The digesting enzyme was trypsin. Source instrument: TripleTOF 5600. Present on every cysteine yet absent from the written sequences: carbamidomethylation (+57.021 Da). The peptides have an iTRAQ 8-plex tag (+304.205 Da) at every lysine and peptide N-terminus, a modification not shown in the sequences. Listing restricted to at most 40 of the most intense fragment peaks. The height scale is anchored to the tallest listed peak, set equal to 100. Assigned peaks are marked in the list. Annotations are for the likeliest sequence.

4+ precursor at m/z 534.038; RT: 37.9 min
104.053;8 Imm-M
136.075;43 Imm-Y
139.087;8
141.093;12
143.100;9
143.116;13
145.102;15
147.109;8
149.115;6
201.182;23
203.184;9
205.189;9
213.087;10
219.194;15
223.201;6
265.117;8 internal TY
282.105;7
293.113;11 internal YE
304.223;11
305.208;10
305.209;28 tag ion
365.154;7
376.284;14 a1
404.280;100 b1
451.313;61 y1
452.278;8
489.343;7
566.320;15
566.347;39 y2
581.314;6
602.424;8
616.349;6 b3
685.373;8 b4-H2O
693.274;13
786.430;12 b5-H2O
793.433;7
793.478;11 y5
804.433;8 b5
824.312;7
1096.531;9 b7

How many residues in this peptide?
The peptide has 14 residues.

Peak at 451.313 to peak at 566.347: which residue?
Spacing 115.034 -> aspartate (D), residue mass 115.027.

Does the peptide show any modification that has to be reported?
No.

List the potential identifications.
VPDSTYEMIGGLDK
Conf.: secure
Alternative assignments: none found

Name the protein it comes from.
Proteasome 26S subunit, ATPase 5 (PSMC5, A0ABI7XDB5), residues 203 to 216.

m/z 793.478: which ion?
The peak at m/z 793.478 belongs to y5, i.e. the last 5 residues (GGLDK), charge 1+.

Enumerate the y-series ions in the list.
y1, y2 and y5.

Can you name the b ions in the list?
b1, b3, b5 and b7.